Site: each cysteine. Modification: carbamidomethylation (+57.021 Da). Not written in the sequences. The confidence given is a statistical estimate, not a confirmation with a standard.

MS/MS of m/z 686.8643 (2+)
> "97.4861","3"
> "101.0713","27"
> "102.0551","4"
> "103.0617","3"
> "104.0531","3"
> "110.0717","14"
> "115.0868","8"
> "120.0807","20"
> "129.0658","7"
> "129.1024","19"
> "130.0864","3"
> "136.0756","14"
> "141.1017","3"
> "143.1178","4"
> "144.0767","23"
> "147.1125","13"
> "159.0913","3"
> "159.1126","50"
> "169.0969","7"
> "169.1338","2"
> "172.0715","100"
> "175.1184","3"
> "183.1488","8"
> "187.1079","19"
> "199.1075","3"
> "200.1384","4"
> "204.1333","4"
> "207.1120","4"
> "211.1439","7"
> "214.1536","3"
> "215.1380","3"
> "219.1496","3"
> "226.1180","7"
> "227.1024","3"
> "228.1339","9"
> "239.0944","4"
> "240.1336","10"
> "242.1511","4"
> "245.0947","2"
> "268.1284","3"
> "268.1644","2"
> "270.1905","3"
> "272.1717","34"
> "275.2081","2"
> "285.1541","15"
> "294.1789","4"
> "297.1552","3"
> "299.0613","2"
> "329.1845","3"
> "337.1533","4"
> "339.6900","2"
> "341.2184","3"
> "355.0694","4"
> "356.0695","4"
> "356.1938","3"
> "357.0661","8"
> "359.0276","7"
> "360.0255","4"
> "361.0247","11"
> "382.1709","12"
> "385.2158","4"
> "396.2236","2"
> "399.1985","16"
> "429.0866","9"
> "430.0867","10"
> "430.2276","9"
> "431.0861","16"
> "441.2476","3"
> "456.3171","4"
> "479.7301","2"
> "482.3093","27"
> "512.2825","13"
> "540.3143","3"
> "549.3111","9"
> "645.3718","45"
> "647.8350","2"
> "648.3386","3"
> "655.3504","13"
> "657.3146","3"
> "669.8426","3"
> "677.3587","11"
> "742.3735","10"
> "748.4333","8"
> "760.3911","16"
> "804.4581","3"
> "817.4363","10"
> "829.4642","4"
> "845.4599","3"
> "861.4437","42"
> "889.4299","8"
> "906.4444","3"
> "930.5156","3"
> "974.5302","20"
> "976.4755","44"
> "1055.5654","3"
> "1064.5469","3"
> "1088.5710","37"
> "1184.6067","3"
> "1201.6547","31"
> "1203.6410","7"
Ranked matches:
* [Carbamyl]-QINLTDYPIPR - 99%
Modified residues: carbamylation on the N-terminus | Theoretical neutral mass: 1371.7147 Da | Precursor error: -0.4 ppm | Protein: Transcription factor 20 (TCF20, Q9UGU0) | Residues: 833-843 | Order taken from the database: P8-I9
Assignments:
immonium Q 101.0713
immonium Y 136.0756
a1 144.0767
b1 172.0715
y1 175.1184
int. PI-CO 183.1488
int. IN-CO 200.1384
int. PI 211.1439
int. LT 215.1380
int. IN 228.1339
b2-NH3 268.1284
y2 272.1717
b2 285.1541
int. NLT 329.1845
int. INL 341.2184
b3-NH3 382.1709
b3 399.1985
y4 482.3093
b4 512.2825
y5 645.3718
y6 760.3911
y7 861.4437
y8 974.5302
y9 1088.5710
y10 1201.6547

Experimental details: The sample comes from Homo sapiens. Sample details: strain: U2OS; treatment: hydroxyurea; time: 2 h; extract: His10-SUMO-2 conjugate purification (denaturing). The proteins had been digested by trypsin. Fragmentation was carried out by HCD.